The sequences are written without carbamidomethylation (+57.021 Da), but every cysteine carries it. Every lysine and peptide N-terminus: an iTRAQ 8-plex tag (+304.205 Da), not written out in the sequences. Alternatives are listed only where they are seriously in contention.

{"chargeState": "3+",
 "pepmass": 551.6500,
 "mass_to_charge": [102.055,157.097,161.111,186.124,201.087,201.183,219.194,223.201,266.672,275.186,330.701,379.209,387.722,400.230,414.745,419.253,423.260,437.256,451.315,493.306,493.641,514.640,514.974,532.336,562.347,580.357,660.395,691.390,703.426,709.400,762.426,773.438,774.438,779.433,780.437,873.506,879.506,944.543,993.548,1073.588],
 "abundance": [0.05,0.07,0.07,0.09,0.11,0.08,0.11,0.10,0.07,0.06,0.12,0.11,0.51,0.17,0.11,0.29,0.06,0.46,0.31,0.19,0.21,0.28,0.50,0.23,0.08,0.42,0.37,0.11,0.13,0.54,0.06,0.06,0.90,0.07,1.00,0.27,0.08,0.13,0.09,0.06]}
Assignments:
451.315 y1 +K
580.357 y2 +E
709.400 y3 +E
780.437 y4 +A
879.506 y5 +V
993.548 y6 +N
419.253 b1 +N
532.336 b2 +L
660.395 b3 +Q
774.438 b4 +N
873.506 b5 +V
944.543 b6 +A
1073.588 b7 +E
562.347 y2-H2O
691.390 y3-H2O
762.426 y4-H2O
201.087 int. AE
102.055 imm(E)
Sequences that fit:
  NLQNVAEEK | near certain
Modifications: only the fixed ones; Formula: C57[13C]14H121N19[15N]2O23; Precursor error: -4.4 ppm; Bond coverage: 8 of 8; Order taken from the database: none

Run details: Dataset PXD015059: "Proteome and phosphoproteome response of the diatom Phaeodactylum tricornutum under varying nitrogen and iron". Source organism: Phaeodactylum tricornutum. Recorded for this sample: material: cells; fraction: fraction 4. Spectra from LTQ Orbitrap Velos.